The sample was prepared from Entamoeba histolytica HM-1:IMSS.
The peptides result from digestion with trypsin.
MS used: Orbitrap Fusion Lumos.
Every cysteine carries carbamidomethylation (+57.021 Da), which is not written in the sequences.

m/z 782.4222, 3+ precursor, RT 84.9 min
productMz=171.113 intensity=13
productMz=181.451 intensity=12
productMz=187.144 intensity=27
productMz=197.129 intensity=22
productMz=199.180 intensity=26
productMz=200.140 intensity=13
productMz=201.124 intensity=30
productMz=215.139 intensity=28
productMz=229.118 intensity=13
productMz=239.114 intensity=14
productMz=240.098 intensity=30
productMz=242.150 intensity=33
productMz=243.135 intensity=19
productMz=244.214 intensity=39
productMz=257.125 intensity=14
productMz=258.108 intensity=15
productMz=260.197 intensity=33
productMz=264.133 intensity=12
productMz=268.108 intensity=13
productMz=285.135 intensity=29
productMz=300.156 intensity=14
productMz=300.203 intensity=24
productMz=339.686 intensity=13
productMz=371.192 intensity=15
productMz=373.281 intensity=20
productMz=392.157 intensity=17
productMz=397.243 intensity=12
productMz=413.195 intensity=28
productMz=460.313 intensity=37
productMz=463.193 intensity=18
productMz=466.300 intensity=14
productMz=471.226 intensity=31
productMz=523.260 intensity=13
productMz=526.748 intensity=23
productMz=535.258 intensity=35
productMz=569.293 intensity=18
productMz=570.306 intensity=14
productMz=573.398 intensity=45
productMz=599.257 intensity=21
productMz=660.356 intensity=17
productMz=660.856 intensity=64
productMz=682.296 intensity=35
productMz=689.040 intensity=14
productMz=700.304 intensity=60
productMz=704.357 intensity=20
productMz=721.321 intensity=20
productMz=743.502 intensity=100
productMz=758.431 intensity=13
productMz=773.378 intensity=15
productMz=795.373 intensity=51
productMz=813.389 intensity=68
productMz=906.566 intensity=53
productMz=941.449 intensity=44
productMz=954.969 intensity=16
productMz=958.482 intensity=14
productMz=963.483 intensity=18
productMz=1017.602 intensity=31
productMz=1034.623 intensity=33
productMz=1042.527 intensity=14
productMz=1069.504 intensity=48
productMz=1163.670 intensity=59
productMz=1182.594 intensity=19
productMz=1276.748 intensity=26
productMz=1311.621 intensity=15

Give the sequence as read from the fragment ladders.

A neutral mass of 2344.245 Da follows from the precursor at m/z 782.4222 with charge 3+.

The y series goes from the C-terminus, and its starting value is water plus a proton (19.018):
y2 260.197: +241.179 = a mass that would fit K + L/I
y3 373.281: +113.084 = L/I
y4 460.313: +87.032 = S
y5 573.398: +113.085 = L/I
y7 743.502: +170.104 = a mass that would fit A + V, or G + L/I
y8 906.566: +163.064 = Y
y9 1034.623: +128.057 = Q
y10 1163.670: +129.047 = E
y11 1276.748: +113.078 = L/I
From the last y ion up to MH+: 1068.50 = a gap, left open

Take a proton (1.007) as the start and read the b series from the N-terminus:
b2 285.135: +284.128 = a mass that would fit F + H
b3 413.195: +128.060 = Q
b? 599.257: +186.062 = a mass that would fit W, or A + D, or E + G
b? 700.304: +101.047 = T
b? 813.389: +113.085 = L/I
b? 941.449: +128.060 = Q
b? 1069.504: +128.055 = Q
b? 1182.594: +113.090 = L/I
b? 1311.621: +129.027 = E

That gives [gap 284.128]Q[gap 186.062]TLQQLEQY[gap 170.104]LSL[gap 241.179]; these steps do not settle the rest. L = Leu or Ile.

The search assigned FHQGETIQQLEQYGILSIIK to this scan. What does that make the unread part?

The gap of 284.128 is FH, calculated 284.127.
The gap of 186.062 is GE, calculated 186.064.
The gap of 170.104 is GI, calculated 170.106.
The gap of 241.179 is IK, calculated 241.179.
Total: 2344.243 Da calculated, 2344.245 Da from the precursor.

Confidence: 99%
Labelled peaks:
| m/z | ion |
|---|---|
| 171.113 | int. GI |
| 187.144 | y3^2 |
| 197.129 | int. TI-H2O |
| 201.124 | int. LS |
| 215.139 | int. TI |
| 240.098 | int. EQ-H2O |
| 242.150 | int. IQ |
| 243.135 | int. LE |
| 257.125 | int. QQ |
| 258.108 | int. EQ |
| 260.197 | y2 |
| 285.135 | b2 |
| 371.192 | int. QLE |
| 373.281 | y3 |
| 413.195 | b3 |
| 460.313 | y4 |
| 471.226 | b8^2 |
| 526.748 | b9-NH3^2 |
| 535.258 | b9^2 |
| 573.398 | y5 |
| 599.257 | b5 |
| 682.296 | b6-H2O |
| 700.304 | b6 |
| 743.502 | y7 |
| 758.431 | y13-NH3^2 |
| 795.373 | b7-H2O |
| 813.389 | b7 |
| 906.566 | y8 |
| 941.449 | b8 |
| 1017.602 | y9-NH3 |
| 1034.623 | y9 |
| 1069.504 | b9 |
| 1163.670 | y10 |
| 1182.594 | b10 |
| 1276.748 | y11 |
| 1311.621 | b11 |